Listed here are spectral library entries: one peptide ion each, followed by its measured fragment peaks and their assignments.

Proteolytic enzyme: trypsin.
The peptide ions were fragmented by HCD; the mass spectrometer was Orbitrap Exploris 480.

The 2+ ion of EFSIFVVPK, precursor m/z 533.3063
244.1666 : 100 "y2"
249.1254 : 60 "a2"
120.0814 : 46 "imm F"
589.3737 : 44 "y5"
789.4954 : 30 "y7"
231.1158 : 26
173.1300 : 25 "internal SI-CO"
343.2369 : 23 "y3"
447.2624 : 22 "internal SIFV"
348.1930 : 22 "internal FSI"
413.2216 : 21
346.1427 : 17 "b3-H2O"
459.2269 : 15 "b4-H2O"
431.2316 : 15
442.3083 : 15 "y4"
441.2171 : 14
226.1569 : 13 "y2-H2O"
247.1461 : 12 "internal FV"
201.1244 : 11 "internal SI"
147.1127 : 11 "y1"
259.1118 : 10 "b2-H2O"
369.2185 : 9
102.0557 : 9 "a1"
515.3115 : 9
129.1033 : 9 "y1-H2O"
261.1612 : 9 "internal IF"
319.2029 : 8
155.1194 : 8
144.9850 : 8
235.1101 : 8 "internal FS"
622.2349 : 8
827.1937 : 8
Match probability: 0.99

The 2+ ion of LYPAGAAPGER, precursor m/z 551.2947
413.2169 : 100 "y9(2+)"
657.3350 : 86 "y7"
825.4257 : 71 "y9"
728.3719 : 62 "y8"
249.1607 : 31 "a2"
141.1032 : 30 "internal PA-CO"
169.0979 : 28 "internal PA"
136.0763 : 26 "imm Y"
458.2391 : 25 "y4"
529.2769 : 24 "y5"
129.1030 : 23
274.1215 : 11
175.1207 : 11 "y1"
875.4240 : 11
297.1584 : 11 "internal PAGA"
199.1826 : 10
600.3137 : 10 "y6"
429.2108 : 10
277.1566 : 10 "b2"
197.1302 : 9
147.1138 : 9
368.1940 : 8 "internal PAGAA"
226.1199 : 8 "internal PAG"
747.3730 : 7
523.3749 : 7
102.0558 : 7 "imm E"
761.3919 : 7
670.2351 : 7
858.3953 : 6
441.2141 : 6 "y4-NH3"
130.0869 : 6
242.1523 : 5
699.4007 : 5
618.3330 : 5
185.1658 : 5
244.1672 : 5
246.1261 : 5
738.3654 : 5
503.2988 : 4
120.0823 : 4
494.7507 : 4 "y10(2+)"
918.4738 : 4
231.1145 : 4
157.1345 : 4
185.1301 : 4
800.4528 : 4
405.1587 : 4
110.0722 : 4
101.0720 : 4
249.1288 : 4
369.2679 : 4
929.3237 : 4
269.1635 : 4
542.7907 : 4
215.1406 : 4
988.5279 : 4
423.1717 : 3
227.1801 : 3
291.1646 : 3
541.7964 : 3
175.0900 : 3
404.2090 : 3 "y9-H2O(2+)"
739.3799 : 3
347.7045 : 3
207.9489 : 2
157.1102 : 2 "y1-H2O"
245.8307 : 2
340.2070 : 2
Match probability: 0.90

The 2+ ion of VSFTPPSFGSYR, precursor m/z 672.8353
910.4469 : 100 "y8"
455.7270 : 79 "y8(2+)"
120.0815 : 35 "imm F"
813.3931 : 30 "y7"
316.1672 : 14 "b3-H2O"
1011.4893 : 13 "y9"
407.1979 : 9 "y7(2+)"
187.1086 : 9 "b2"
435.2254 : 7 "b4"
249.1247 : 7 "internal FT"
129.1028 : 6
221.1302 : 6 "internal FT-CO"
1158.5660 : 6 "y10"
716.3362 : 5 "y6"
336.1577 : 5 "internal SFT"
570.7830 : 5 "y10-H2O(2+)"
1245.6049 : 5 "y11"
417.2156 : 4 "b4-H2O"
482.2428 : 4 "y4"
159.1141 : 4 "a2"
110.0720 : 4
893.4299 : 4 "y8-NH3"
175.1208 : 4 "y1"
892.4552 : 3
101.1644 : 3
171.1139 : 3 "internal TP-CO"
497.2468 : 3 "y9-H2O(2+)"
318.1470 : 3 "internal SFT-H2O"
891.5122 : 3
1119.6167 : 3
967.4709 : 3
506.2525 : 3 "y9(2+)"
235.1108 : 3 "internal SF"
199.1825 : 3
147.1137 : 3
629.3042 : 3 "y5"
855.4186 : 3
229.1199 : 3
1117.6140 : 3
130.0871 : 3
199.1094 : 3 "internal TP"
663.8224 : 3 "precursor-H2O(2+)"
201.1246 : 3
207.1138 : 3 "internal SF-CO"
104.0538 : 2
413.7468 : 2
334.1802 : 2 "b3"
136.0759 : 2 "imm Y"
169.0983 : 2 "b2-H2O"
390.2071 : 2
470.2917 : 2
227.1049 : 2
197.1298 : 2
890.4954 : 2
102.0558 : 2
227.1755 : 2
231.1148 : 2 "internal FT-H2O"
159.0934 : 2
101.1555 : 2
754.3492 : 2
169.1349 : 2
871.4925 : 2
143.1194 : 2
446.2594 : 2
614.2974 : 2 "y11-H2O(2+)"
888.4368 : 2
243.1363 : 1
1086.6500 : 1
240.0813 : 1
101.0722 : 1
654.3312 : 1
1104.6066 : 1
101.2747 : 1
792.7460 : 1
270.1829 : 1
788.4142 : 1
358.1612 : 1
360.1899 : 1
237.1357 : 1
432.2462 : 1
533.2872 : 1
514.2614 : 1 "b5-H2O"
441.6390 : 1
559.3052 : 1
346.1441 : 1
185.1665 : 1
867.4462 : 1
Match probability: 0.99

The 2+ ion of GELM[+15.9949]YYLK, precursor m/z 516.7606
159.0772 : 100 "a2"
733.3609 : 74 "y5"
586.3261 : 73 "y4"
187.0722 : 72 "b2"
846.4473 : 65 "y6"
147.1135 : 58 "y1"
272.1730 : 57
141.0666 : 55
782.4492 : 48 "y6-CH4SO"
260.1988 : 39 "y2"
129.1027 : 39 "y1-H2O"
130.0869 : 32 "y1-NH3"
669.3659 : 31 "y5-CH4SO"
423.2643 : 28 "y3"
474.1712 : 24 "internal M[+15.9949]YY"
101.0714 : 24
136.0764 : 21 "imm Y"
180.1026 : 21
102.0555 : 21 "imm E"
423.7280 : 20 "y6(2+)"
616.3673 : 19
300.1565 : 16 "b3"
729.4552 : 16
401.2176 : 15
391.7273 : 15 "y6-CH4SO(2+)"
587.3450 : 15
147.0774 : 14
261.1285 : 13 "internal LM[+15.9949]"
424.1815 : 13
327.1360 : 13 "internal YY"
311.1079 : 12 "internal M[+15.9949]Y"
120.0810 : 12
484.7610 : 12 "precursor-CH4SO(2+)"
819.4426 : 12
197.1296 : 12
447.2498 : 12
372.1595 : 11
175.1192 : 10
255.1451 : 10
124.0395 : 10
447.7415 : 10
840.4791 : 9
559.2562 : 9
857.5049 : 8
175.0721 : 8
110.0716 : 8
523.2548 : 7
129.0662 : 7
244.0991 : 7
758.4222 : 7
185.1657 : 7
818.4437 : 6
357.1763 : 6
420.2546 : 6
367.1861 : 6 "y5(2+)"
143.1178 : 6
466.7514 : 5
242.1876 : 5 "y2-H2O"
216.0987 : 5
215.1405 : 5
501.3409 : 5
499.2287 : 5
410.1693 : 5
565.2377 : 5
733.2050 : 5
159.0604 : 5
470.2631 : 5
299.1397 : 5 "internal YY-CO"
169.1342 : 5
199.1449 : 5
498.7469 : 5
171.1494 : 4
360.1967 : 4
672.3366 : 4
335.1833 : 4 "y5-CH4SO(2+)"
440.2159 : 4
485.2566 : 4
171.1129 : 4
187.0517 : 4
748.4134 : 4
709.3165 : 4
133.0610 : 4
170.0437 : 4
535.2238 : 4
502.1722 : 4
187.1440 : 4
700.3319 : 3
159.0918 : 3
129.0910 : 3
301.1141 : 3
636.3362 : 3
157.0607 : 3
392.2235 : 3
605.3386 : 3
466.2787 : 3
652.3421 : 3
282.1430 : 3 "b3-H2O"
254.1535 : 3
418.1902 : 3
328.1927 : 3
Match probability: 0.99

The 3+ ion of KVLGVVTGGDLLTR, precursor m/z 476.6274
731.4080 : 100 "y7"
497.3476 : 82 "b5"
832.4559 : 59 "y8"
389.2529 : 49 "y3"
596.4151 : 43 "b6"
502.3376 : 40 "y4"
674.3860 : 38 "y6"
129.1028 : 37 "internal GV-CO"
767.4023 : 24
276.1689 : 23 "y2"
175.1194 : 22 "y1"
617.3649 : 20 "y5"
157.1341 : 20
469.3526 : 16 "a5"
120.0816 : 14
201.1242 : 14 "internal VT"
568.4216 : 14 "a6"
778.3575 : 13
260.1982 : 13
369.2517 : 13 "internal VLGV"
766.3967 : 13
159.0773 : 12 "internal TG"
341.2598 : 11 "b3"
775.3458 : 11
926.5369 : 9 "b10"
183.1504 : 9
173.1297 : 9 "internal VT-CO"
814.4433 : 8 "y8-H2O"
657.3404 : 7
331.1255 : 7 "internal TGGD"
147.1138 : 7
124.0401 : 7
467.7287 : 7
315.1677 : 7 "internal VTGG"
426.2204 : 7
653.3616 : 6
270.1823 : 6 "internal VLG"
230.0782 : 6 "internal GGD"
217.0832 : 6
444.7241 : 6
660.3226 : 6
457.2595 : 6 "y9-H2O(2+)"
131.0824 : 6 "internal TG-CO"
361.1993 : 5
199.1820 : 5
141.0673 : 5 "internal TG-H2O"
726.4315 : 5
185.1303 : 5
388.1820 : 5
349.2375 : 5 "b7(2+)"
589.2858 : 5
398.2782 : 5 "b4"
618.3759 : 5 "b13-H2O(2+)"
750.3718 : 5
643.3950 : 4
110.0722 : 4
171.1138 : 4 "internal LG"
777.3649 : 4
731.5741 : 4
461.2384 : 4
289.1645 : 4
713.4032 : 4 "y7-H2O"
158.0938 : 4 "y1-NH3"
697.4648 : 4 "b7"
340.2291 : 4 "b7-H2O(2+)"
497.4410 : 4
136.0767 : 4
115.0508 : 4 "internal GG"
330.6672 : 4
838.4394 : 4
765.4019 : 4
102.0557 : 4
157.0972 : 4 "internal GV"
768.4156 : 4
888.4370 : 4
454.2275 : 4
714.3917 : 4
299.2466 : 4
458.7210 : 4
259.1432 : 4 "y2-NH3"
417.2339 : 4 "y8(2+)+i"
749.3695 : 4
416.7312 : 3 "y8(2+)"
407.7243 : 3 "y8-H2O(2+)"
229.1193 : 3 "internal DL"
464.9464 : 3
428.2538 : 3
256.1686 : 3 "internal GVV"
579.3904 : 3 "b6-NH3"
591.8262 : 3
630.2891 : 3
343.1610 : 3 "internal GGDL"
637.2963 : 3
183.1148 : 3 "internal VT-H2O"
652.3525 : 3
362.1961 : 3
216.0992 : 3 "internal TGG"
267.1494 : 3
416.2184 : 3
614.3065 : 3
Match probability: 0.99

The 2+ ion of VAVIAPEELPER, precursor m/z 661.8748
869.4418 : 100 "y7"
940.4790 : 52 "y8"
270.1833 : 29 "b3"
1053.5629 : 28 "y9"
171.1138 : 23 "b2"
435.2240 : 19 "y7(2+)"
355.2298 : 16
284.1985 : 11 "internal AVI"
804.4720 : 9
143.1187 : 8 "a2"
341.2213 : 8
185.1658 : 7 "internal VI-CO"
225.1611 : 7
803.9670 : 7
129.1029 : 7
1152.6277 : 7 "y10"
401.2167 : 7 "y3"
383.2696 : 6 "b4"
643.3383 : 6 "y5"
470.7441 : 6 "y8(2+)"
514.3029 : 6 "y4"
175.1204 : 5 "y1"
454.3053 : 4 "b5"
231.0997 : 4
772.3813 : 4 "y6"
714.8875 : 4
213.1620 : 4 "internal VI"
242.1522 : 3
671.3807 : 3
355.2823 : 3
110.0717 : 3
852.4267 : 3
296.2004 : 3
203.1040 : 3
993.4938 : 3
195.0887 : 2
426.3110 : 2 "a5"
313.2264 : 2
1223.6831 : 2 "y11"
185.1296 : 2 "internal IA"
263.0715 : 2
610.3985 : 2
773.3992 : 2
856.4570 : 2
136.0766 : 2
894.9641 : 2
171.1304 : 2
197.1301 : 2
1121.5776 : 2
409.2872 : 2
120.0817 : 2
102.0554 : 2 "imm E"
816.8994 : 2
104.0540 : 2
227.1042 : 2 "internal PE"
384.1952 : 2 "y3-NH3"
104.5005 : 2
316.1226 : 2
101.0722 : 1
157.1355 : 1 "internal IA-CO"
130.0869 : 1
169.1352 : 1
112.8332 : 1
103.7341 : 1
109.3493 : 1
940.2816 : 1
Match probability: 0.99